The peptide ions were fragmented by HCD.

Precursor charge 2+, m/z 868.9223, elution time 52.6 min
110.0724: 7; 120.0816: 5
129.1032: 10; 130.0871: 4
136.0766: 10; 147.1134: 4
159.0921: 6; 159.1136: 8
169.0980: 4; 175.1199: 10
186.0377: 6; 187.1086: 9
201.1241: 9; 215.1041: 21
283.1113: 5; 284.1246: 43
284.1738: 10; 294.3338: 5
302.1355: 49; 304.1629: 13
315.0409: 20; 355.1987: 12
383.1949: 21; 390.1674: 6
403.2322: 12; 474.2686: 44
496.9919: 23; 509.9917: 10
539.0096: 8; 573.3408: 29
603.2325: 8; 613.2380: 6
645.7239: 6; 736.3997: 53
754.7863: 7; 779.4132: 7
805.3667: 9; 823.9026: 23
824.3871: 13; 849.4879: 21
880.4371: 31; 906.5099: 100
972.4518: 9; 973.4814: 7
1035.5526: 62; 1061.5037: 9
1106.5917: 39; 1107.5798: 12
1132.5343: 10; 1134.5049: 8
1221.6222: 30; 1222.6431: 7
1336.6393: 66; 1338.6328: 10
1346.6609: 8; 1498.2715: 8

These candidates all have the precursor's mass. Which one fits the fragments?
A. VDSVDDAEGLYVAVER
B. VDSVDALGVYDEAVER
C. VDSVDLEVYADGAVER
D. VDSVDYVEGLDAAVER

Answer: A
For the b and y ions, the match counts are 14 for A, 8 for B, 8 for C and 8 for D.

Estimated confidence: firm
Peaks accounted for:
  136.0766 immonium Y
  175.1199 y1
  187.1086 a2
  215.1041 b2
  284.1246 b3-18
  302.1355 b3
  304.1629 y2
  383.1949 b4-18
  403.2322 y3
  474.2686 y4
  573.3408 y5
  736.3997 y6
  849.4879 y7
  906.5099 y8
  1035.5526 y9
  1106.5917 y10
  1221.6222 y11
  1336.6393 y12